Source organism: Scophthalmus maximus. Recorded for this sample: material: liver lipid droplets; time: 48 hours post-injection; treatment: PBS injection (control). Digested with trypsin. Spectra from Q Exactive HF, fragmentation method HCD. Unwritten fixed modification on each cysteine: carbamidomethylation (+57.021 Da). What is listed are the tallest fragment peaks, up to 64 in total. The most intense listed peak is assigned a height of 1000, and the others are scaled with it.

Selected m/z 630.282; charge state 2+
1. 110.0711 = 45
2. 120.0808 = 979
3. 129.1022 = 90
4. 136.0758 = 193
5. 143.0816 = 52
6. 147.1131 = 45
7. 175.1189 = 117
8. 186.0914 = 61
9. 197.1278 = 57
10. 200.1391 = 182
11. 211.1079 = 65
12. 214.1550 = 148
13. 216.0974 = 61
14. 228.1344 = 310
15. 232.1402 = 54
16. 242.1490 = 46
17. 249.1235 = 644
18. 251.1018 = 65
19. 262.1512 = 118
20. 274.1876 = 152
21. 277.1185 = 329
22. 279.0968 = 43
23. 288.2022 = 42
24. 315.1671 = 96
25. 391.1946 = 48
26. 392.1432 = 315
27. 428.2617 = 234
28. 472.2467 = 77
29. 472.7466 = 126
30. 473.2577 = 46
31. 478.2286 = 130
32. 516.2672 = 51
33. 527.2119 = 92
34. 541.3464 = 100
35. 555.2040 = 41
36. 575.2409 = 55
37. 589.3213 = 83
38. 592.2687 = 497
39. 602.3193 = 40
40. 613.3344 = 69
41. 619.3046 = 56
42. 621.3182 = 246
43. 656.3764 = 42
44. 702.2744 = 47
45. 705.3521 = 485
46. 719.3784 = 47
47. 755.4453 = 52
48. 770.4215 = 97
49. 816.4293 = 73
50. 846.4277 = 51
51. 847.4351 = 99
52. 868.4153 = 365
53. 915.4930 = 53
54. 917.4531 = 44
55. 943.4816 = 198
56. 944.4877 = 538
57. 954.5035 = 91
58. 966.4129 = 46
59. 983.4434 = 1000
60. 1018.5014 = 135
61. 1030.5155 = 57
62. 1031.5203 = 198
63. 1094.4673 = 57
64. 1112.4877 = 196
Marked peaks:
mz,ion
120.0808,imm F
136.0758,imm Y
175.1189,y1
249.1235,a2
251.1018,internal-DY-28
262.1512,y2
277.1185,b2
279.0968,internal-DY
391.1946,y3
392.1432,b3
478.2286,y4
527.2119,a4
555.2040,b4
575.2409,y5-17
592.2687,y5
705.3521,y6
868.4153,y7
966.4129,y8-17
983.4434,y8
1094.4673,y9-18
1112.4877,y9
Likeliest peptide: FEDYLNSESR
Confidence in the match: secure, 99%
Explained intensity: 57%
Backbone bonds with an ion: 9 of 9
Order not fixed by the main ion series: none
Likely co-fragmented peptide: NLSPGAVETDVR/2 at m/z 629.33, with b2 228.1344, y2 274.1876, b3 315.1671, y5 619.3046, y8 846.4277, y9 943.4816, y10 1030.5155